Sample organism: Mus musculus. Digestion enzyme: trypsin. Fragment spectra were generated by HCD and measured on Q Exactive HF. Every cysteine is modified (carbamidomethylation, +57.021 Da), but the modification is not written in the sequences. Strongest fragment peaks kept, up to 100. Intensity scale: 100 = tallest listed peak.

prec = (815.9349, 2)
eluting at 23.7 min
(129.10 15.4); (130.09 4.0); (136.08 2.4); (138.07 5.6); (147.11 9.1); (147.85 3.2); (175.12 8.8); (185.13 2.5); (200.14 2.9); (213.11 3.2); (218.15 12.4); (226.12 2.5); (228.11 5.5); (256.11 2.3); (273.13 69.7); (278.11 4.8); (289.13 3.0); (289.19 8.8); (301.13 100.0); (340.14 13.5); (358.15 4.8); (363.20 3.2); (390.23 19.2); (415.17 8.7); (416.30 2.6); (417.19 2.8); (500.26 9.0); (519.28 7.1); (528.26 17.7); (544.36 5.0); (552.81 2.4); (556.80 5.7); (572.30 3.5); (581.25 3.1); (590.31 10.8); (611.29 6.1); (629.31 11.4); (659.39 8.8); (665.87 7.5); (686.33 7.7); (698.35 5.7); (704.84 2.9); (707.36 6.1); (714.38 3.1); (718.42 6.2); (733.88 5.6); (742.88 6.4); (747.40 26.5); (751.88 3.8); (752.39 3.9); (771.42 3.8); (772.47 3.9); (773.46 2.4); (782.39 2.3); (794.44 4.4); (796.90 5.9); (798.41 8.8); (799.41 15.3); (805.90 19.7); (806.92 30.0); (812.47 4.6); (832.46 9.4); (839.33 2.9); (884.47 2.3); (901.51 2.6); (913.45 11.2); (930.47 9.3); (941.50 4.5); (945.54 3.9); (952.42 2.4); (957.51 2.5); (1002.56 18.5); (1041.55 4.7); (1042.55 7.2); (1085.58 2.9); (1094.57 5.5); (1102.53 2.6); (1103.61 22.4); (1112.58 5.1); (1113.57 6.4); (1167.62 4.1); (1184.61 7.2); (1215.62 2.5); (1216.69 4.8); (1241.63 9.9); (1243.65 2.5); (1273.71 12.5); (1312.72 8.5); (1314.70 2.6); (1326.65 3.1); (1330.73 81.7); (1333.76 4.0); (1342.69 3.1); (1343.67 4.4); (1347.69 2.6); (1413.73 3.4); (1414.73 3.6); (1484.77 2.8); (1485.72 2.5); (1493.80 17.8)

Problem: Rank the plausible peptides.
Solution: HYGGLTGLNKAETAAK
Confidence: 0.99
Next best: none

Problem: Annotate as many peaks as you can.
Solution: 147.11 -> y1 +K, 218.15 -> y2 +A, 289.19 -> y3 +A, 390.23 -> y4 +T, 519.28 -> y5 +E, 590.31 -> y6 +A, 718.42 -> y7 +K, 832.46 -> y8 +N, 945.54 -> y9 +L, 1002.56 -> y10 +G, 1103.61 -> y11 +T, 1216.69 -> y12 +L, 1273.71 -> y13 +G, 1330.73 -> y14 +G, 665.87 -> y14(2+), 1493.80 -> y15 +Y, 747.40 -> y15(2+), 301.13 -> b2 +HY, 358.15 -> b3 +G, 415.17 -> b4 +G, 528.26 -> b5 +L, 629.31 -> b6 +T, 686.33 -> b7 +G, 799.41 -> b8 +L, 913.45 -> b9 +N, 1041.55 -> b10 +K, 1112.58 -> b11 +A, 556.80 -> b11(2+), 1241.63 -> b12 +E, 1342.69 -> b13 +T, 1413.73 -> b14 +A, 707.36 -> b14(2+), 1484.77 -> b15 +A, 742.88 -> b15(2+), 129.10 -> y1-18, 130.09 -> y1-17, 200.14 -> y2-18, 572.30 -> y6-18, 1085.58 -> y11-18, 1312.72 -> y14-18, 340.14 -> b3-18, 611.29 -> b6-18, 1094.57 -> b11-18, 698.35 -> b14-18(2+), 733.88 -> b15-18(2+), 273.13 -> a2, 500.26 -> a5, 806.92 -> precursor-18(2+), 278.11 -> internal YGG, 136.08 -> imm. Y, 1113.57 -> b11 13C, 1414.73 -> b14 13C

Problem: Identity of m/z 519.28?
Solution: Peak m/z 519.28 -> y5: the last 5 residues (ETAAK), charge 1+.

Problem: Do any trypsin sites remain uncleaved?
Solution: 1 missed: after K10.

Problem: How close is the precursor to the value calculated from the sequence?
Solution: The theoretical m/z is 815.9310, which gives an error of +4.8 ppm.